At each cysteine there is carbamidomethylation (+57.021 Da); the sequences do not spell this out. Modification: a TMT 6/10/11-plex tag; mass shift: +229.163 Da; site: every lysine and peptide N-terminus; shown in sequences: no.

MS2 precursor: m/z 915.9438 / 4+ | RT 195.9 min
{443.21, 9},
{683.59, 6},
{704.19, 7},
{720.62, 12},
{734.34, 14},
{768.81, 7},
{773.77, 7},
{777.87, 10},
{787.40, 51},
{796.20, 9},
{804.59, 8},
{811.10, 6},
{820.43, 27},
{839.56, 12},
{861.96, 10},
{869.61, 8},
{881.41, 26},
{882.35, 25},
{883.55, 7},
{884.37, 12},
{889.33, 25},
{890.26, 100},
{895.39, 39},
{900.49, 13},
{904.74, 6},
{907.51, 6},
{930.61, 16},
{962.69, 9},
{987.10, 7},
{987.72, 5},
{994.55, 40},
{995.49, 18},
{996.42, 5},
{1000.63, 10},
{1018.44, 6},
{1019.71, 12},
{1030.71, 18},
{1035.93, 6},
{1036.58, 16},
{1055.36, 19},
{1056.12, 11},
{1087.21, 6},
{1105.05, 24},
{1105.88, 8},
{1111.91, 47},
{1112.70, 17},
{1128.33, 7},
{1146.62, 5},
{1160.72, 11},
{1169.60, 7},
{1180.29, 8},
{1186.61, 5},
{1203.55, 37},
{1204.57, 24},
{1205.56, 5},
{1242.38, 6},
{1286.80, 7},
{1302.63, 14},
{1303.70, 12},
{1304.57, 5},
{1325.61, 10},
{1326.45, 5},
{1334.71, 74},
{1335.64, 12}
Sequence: DASSSGFLPSFQHFATQAIHVGQEPEQWSSR
Reliability: very strong
Modifications: only the fixed ones
Calculated monoisotopic mass: 3659.7596 Da
Mass error: -3.7 ppm
Matched intensity: 55%
Backbone bonds with an ion: 15 of 30
Organism: Rattus norvegicus
Measured neutral mass: 3659.746 Da
Peaks accounted for:
- 720.62: y12^2
- 734.34: b6
- 787.40: b20^3
- 796.20: b13^2
- 820.43: b21^3
- 869.61: b14^2
- 881.41: b7
- 889.33: y7
- 890.26: y23^3
- 962.69: y17^2
- 994.55: b8
- 995.49: b8+i
- 1018.44: y8
- 1019.71: b17^2
- 1035.93: y18^2
- 1055.36: b18^2
- 1111.91: b19^2
- 1146.62: y9
- 1180.29: b20^2
- 1186.61: y10-NH3
- 1203.55: y10
- 1204.57: y10+i
- 1242.38: y21^2
- 1302.63: y11
- 1303.70: y11+i
- 1325.61: b11
- 1326.45: b11+i

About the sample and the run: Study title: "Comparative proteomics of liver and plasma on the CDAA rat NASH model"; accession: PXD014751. The sample analysed here came from Rattus norvegicus. Sample details: strain: Han Wistar (RjHan:WI); time: 12 weeks on diet; diet: CDAA and CSAA animals mixed in one TMT plex. Proteins were cut into peptides with trypsin. Fragmentation: CID; instrument: Orbitrap Fusion Lumos. Fragment m/z values are accurate only to about 0.5.